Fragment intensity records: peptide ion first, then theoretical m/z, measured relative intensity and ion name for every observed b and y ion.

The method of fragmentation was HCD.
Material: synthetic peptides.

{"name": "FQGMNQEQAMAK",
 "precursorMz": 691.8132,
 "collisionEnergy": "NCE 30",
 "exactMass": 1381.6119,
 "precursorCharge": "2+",
 "mz": [147.113, 218.150, 276.134, 333.156, 349.190, 420.228, 460.219, 464.196, 548.286, 578.239, 618.279, 677.329, 805.387, 835.340, 919.430, 1034.436, 1050.471, 1107.492],
 "intensity": [11, 18, 43, 32, 13, 16, 1, 2, 12, 1, 5, 19, 11, 1, 33, 1, 12, 100],
 "label": ["y1", "y2", "b2", "b3", "y3", "y4", "y8²⁺", "b4", "y5", "b5", "y11²⁺", "y6", "y7", "b7", "y8", "b9", "y9", "y10"]}

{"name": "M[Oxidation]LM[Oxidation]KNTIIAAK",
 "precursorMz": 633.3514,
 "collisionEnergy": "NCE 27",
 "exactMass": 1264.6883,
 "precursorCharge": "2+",
 "mz": [147.113, 218.150, 261.127, 289.187, 402.271, 408.162, 432.720, 489.262, 503.292, 524.780, 536.257, 559.834, 560.299, 616.403, 650.300, 730.446, 751.348, 858.541, 864.432, 977.516, 1005.576, 1048.553, 1119.590],
 "intensity": [60, 91, 36, 100, 43, 21, 29, 24, 39, 36, 7, 24, 8, 12, 10, 40, 24, 56, 61, 49, 48, 37, 39],
 "label": ["y1", "y2", "b2", "y3", "y4", "b3", "b7²⁺", "b8²⁺", "y9²⁺", "b9²⁺", "b4", "y10²⁺", "b10²⁺", "y6", "b5", "y7", "b6", "y8", "b7", "b8", "y9", "b9", "b10"]}

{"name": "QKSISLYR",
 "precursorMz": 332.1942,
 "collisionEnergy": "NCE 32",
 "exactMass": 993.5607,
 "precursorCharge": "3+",
 "mz": [175.119, 338.182, 344.193, 451.266, 457.277, 538.298, 651.382, 738.414],
 "intensity": [81, 100, 16, 45, 3, 49, 5, 11],
 "label": ["y1", "y2", "b3", "y3", "b4", "y4", "y5", "y6"]}

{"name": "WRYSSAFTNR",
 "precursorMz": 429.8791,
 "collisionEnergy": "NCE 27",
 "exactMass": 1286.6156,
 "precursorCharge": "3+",
 "mz": [175.119, 195.608, 269.143, 289.162, 343.188, 390.210, 537.278, 551.275, 593.283, 608.315, 680.315, 695.347, 751.352, 898.421],
 "intensity": [16, 2, 20, 18, 4, 100, 87, 8, 10, 21, 30, 5, 53, 5],
 "label": ["y1", "y3²⁺", "y4²⁺", "y2", "b2", "y3", "y4", "y9²⁺", "b4", "y5", "b5", "y6", "b6", "b7"]}

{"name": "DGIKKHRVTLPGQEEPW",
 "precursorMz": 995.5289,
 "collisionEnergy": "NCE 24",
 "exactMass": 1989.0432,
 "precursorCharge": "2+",
 "mz": [205.097, 302.150, 431.193, 542.330, 679.389, 715.915, 780.436, 788.915, 835.490, 842.368, 844.958, 852.963, 893.484, 909.505, 934.558, 938.015, 955.452, 1035.606, 1056.500, 1148.690, 1311.669, 1448.728],
 "intensity": [3, 38, 3, 7, 2, 5, 12, 4, 4, 55, 100, 7, 15, 2, 5, 62, 7, 5, 2, 42, 3, 4],
 "label": ["y1", "y2", "y3", "b5", "b6", "b13²⁺", "b14²⁺", "y13²⁺", "b7", "y7", "b15²⁺", "y14²⁺", "b16²⁺", "y15²⁺", "b8", "y16²⁺", "y8", "b9", "y9", "b10", "y11", "y12"]}

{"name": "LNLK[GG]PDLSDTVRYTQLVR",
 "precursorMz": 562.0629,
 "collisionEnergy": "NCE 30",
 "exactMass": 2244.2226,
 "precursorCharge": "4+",
 "mz": [175.119, 228.134, 292.182, 341.218, 387.271, 398.222, 454.764, 468.275, 515.330, 517.809, 554.965, 568.333, 583.356, 625.846, 635.678, 669.362, 673.372, 711.387, 725.904, 779.441, 783.418, 795.436, 831.944, 908.520, 953.013],
 "intensity": [5, 27, 4, 7, 2, 2, 1, 2, 1, 6, 24, 26, 9, 39, 13, 69, 5, 3, 25, 2, 21, 3, 100, 2, 5],
 "label": ["y1", "b2", "b4²⁺", "b3", "y3", "b6²⁺", "b7²⁺", "y7²⁺", "y4", "y8²⁺", "y14³⁺", "y9²⁺", "b4", "y10²⁺", "y15³⁺", "y11²⁺", "y16³⁺", "y17³⁺", "y12²⁺", "y6", "y13²⁺", "b6", "y14²⁺", "b7", "y15²⁺"]}

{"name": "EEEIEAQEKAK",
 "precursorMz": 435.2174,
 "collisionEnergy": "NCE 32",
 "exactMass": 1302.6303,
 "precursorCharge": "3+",
 "mz": [147.113, 173.626, 218.150, 238.147, 259.092, 302.177, 337.695, 346.245, 388.135, 402.217, 458.759, 475.287, 501.219, 523.280, 587.801, 603.346, 630.262, 674.383, 803.426, 916.510],
 "intensity": [50, 1, 52, 1, 26, 14, 78, 49, 11, 65, 51, 72, 3, 15, 2, 50, 2, 100, 79, 6],
 "label": ["y1", "y3²⁺", "y2", "y4²⁺", "b2", "y5²⁺", "y6²⁺", "y3", "b3", "y7²⁺", "y8²⁺", "y4", "b4", "y9²⁺", "y10²⁺", "y5", "b5", "y6", "y7", "y8"]}

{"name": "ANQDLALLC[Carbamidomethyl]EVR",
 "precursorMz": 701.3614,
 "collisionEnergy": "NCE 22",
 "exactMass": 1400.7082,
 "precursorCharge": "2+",
 "mz": [175.119, 186.087, 274.187, 314.146, 403.230, 429.173, 542.257, 563.261, 608.821, 613.294, 665.843, 676.345, 726.378, 789.429, 839.462, 860.466, 973.550, 999.493, 1088.577, 1128.535, 1216.635, 1227.604],
 "intensity": [18, 13, 10, 17, 14, 26, 33, 73, 39, 30, 8, 85, 23, 82, 17, 100, 29, 3, 38, 4, 9, 5],
 "label": ["y1", "b2", "y2", "b3", "y3", "b4", "b5", "y4", "y10²⁺", "b6", "y11²⁺", "y5", "b7", "y6", "b8", "y7", "y8", "b9", "y9", "b10", "y10", "b11"]}

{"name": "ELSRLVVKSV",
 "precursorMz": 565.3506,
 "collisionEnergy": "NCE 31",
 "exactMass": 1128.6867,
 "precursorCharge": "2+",
 "mz": [118.086, 205.118, 243.134, 333.213, 349.713, 432.282, 463.295, 486.267, 500.829, 506.811, 599.351, 698.420, 797.488, 887.567, 925.583],
 "intensity": [4, 49, 3, 32, 4, 7, 7, 5, 5, 79, 8, 45, 100, 6, 55],
 "label": ["y1", "y2", "b2", "y3", "b6²⁺", "y4", "b8²⁺", "b4", "y9²⁺", "b9²⁺", "b5", "b6", "b7", "y8", "b8"]}

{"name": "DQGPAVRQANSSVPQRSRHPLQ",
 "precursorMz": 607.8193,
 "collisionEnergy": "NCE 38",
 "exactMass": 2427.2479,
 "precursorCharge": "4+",
 "mz": [147.076, 244.093, 260.160, 301.114, 357.213, 494.272, 559.812, 609.347, 621.002, 652.863, 654.024, 677.703, 696.379, 710.054, 724.374, 729.061, 737.405, 753.400, 788.919, 846.432, 852.948],
 "intensity": [29, 22, 3, 6, 7, 3, 11, 6, 7, 6, 8, 12, 12, 39, 3, 100, 4, 10, 6, 3, 7],
 "label": ["y1", "b2", "y2", "b3", "y3", "y4", "y9²⁺", "y10²⁺", "y16³⁺", "y11²⁺", "y17³⁺", "y18³⁺", "y12²⁺", "y19³⁺", "b7", "y20³⁺", "y6", "y13²⁺", "y14²⁺", "b16²⁺", "y15²⁺"]}

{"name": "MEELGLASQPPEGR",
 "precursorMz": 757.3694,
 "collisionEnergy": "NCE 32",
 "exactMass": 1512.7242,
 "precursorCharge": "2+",
 "mz": [175.119, 232.140, 261.090, 390.133, 555.289, 560.238, 673.323, 683.347, 744.360, 770.379, 841.416, 954.500, 1011.522, 1124.606, 1253.648],
 "intensity": [10, 15, 45, 42, 100, 5, 4, 12, 3, 52, 64, 20, 64, 17, 5],
 "label": ["y1", "y2", "b2", "b3", "y5", "b5", "b6", "y6", "b7", "y7", "y8", "y9", "y10", "y11", "y12"]}